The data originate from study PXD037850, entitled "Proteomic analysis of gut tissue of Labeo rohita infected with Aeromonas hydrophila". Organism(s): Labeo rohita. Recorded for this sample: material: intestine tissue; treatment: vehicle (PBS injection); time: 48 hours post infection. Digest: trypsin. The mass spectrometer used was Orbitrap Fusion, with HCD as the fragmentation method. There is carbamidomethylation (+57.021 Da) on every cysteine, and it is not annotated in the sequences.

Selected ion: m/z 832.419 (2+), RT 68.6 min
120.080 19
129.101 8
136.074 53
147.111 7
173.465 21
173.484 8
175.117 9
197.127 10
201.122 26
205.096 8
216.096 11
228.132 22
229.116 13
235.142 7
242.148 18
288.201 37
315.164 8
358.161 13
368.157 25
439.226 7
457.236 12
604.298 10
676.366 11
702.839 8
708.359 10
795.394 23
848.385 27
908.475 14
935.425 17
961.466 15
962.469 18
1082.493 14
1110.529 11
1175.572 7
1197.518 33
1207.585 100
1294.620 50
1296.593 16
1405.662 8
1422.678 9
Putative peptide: AAVQSPSDISGFTDLR
Certainty: confident, 99%
Modifications: none
Theoretical neutral mass: 1662.8213 Da
Precursor neutral mass: 1662.823 Da
Order not shown by the fragments: A1-V3, S7-D8, G11-D14
Interpreted peaks: [(175.12, "y1"), (288.20, "y2"), (708.36, "y6"), (795.39, "y7"), (908.48, "y8"), (1110.53, "y10"), (1207.59, "y11"), (604.30, "y11²⁺"), (1294.62, "y12"), (1422.68, "y13"), (242.15, "b3"), (457.24, "b5"), (702.84, "y13-H2O²⁺"), (439.23, "b5-H2O"), (201.12, "int(IS)"), (216.10, "int(QS)"), (228.13, "int(VQ)"), (229.12, "int(DI)"), (315.16, "int(VQS)"), (120.08, "immonium F")]
Likely also present: FGYVDFSSEEEVQK/2 at m/z 832.38, with y1 147.11, b2 205.10, b3 368.16, y8 935.43, y9 1082.49, y10 1197.52, y11 1296.59